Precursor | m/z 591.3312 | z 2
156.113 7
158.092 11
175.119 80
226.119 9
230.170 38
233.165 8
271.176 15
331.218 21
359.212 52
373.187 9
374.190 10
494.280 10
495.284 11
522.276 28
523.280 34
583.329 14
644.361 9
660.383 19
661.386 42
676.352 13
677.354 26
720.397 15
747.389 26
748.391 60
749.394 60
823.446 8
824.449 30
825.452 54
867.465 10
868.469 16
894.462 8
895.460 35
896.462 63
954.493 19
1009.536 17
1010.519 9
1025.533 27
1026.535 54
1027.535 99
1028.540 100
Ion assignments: 158.092 y(1)-NH3, 175.119 y(1), 226.119 PGA internal, 230.170 intact tag, 271.176 y(2)-NH3, 331.218 a(1), 359.212 b(1), 373.187 PGAF internal, 494.280 a(2), 522.276 b(2), 660.383 y(6), 676.352 b(4), 747.389 b(5), 823.446 y(7), 894.462 b(6)
Interpretation: [TMT6plex]-EYPGAFIR
Confidence: 99%
PTMs: a TMT 6/10/11-plex tag on the N-terminus; Explained intensity: 30%; Backbone bonds with an ion: 6 of 7; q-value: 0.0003; Stretches of unproven order: P3-G4

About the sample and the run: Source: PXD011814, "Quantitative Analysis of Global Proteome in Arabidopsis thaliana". The biological material was derived from Arabidopsis thaliana. The sample: material: seedling. Protease for the digest: trypsin. Spectra were recorded on Q Exactive using HCD fragmentation.